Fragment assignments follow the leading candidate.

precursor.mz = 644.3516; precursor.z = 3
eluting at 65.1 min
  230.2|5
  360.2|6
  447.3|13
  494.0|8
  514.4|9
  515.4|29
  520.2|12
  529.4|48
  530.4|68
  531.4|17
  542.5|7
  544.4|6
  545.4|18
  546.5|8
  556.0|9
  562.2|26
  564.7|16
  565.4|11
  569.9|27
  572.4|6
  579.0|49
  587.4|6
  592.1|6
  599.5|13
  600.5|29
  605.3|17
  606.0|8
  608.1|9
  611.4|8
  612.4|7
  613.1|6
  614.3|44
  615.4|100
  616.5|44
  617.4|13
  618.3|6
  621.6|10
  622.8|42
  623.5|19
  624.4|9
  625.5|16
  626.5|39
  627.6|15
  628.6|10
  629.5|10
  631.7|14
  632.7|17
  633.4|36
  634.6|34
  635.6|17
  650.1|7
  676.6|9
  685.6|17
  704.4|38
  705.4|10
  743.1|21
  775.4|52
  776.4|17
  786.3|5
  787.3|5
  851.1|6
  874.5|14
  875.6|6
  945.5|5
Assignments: 360.2 -> y3, 447.3 -> y4, 562.2 -> y5, 633.4 -> y6, 704.4 -> y7, 775.4 -> y8, 874.5 -> y9, 945.5 -> y10, 494.0 -> b7++, 529.4 -> b8++, 579.0 -> b9++, 614.3 -> b10++, 650.1 -> b11++, 685.6 -> b12++, 743.1 -> b13++, 786.3 -> b14++, 544.4 -> y5-H2O, 569.9 -> b9-H2O++, 676.6 -> b12-H2O++, 705.4 -> y7 isotope, 776.4 -> y8 isotope, 875.6 -> y9 isotope
Candidate peptides:
1. SK(+229.16)TPLTEAVAAADSQGR, secure
Molecular formula: C78[13C]4H140N23[15N]O29 | Precursor mass error: +0.4 ppm | Intensity explained: 38% | Backbone bonds with an ion: 8 of 16 | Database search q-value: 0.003

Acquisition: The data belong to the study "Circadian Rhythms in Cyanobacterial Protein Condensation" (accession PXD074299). The biological source of the sample is Synechococcus elongatus PCC 7942 = FACHB-805. Conditions of this sample: strain: PCC 7942; time: dawn; extract: soluble supernatant fraction. The sample was digested using trypsin. These are CID spectra acquired on Orbitrap Fusion Lumos. MS2 resolution: low (0.5 m/z tolerance).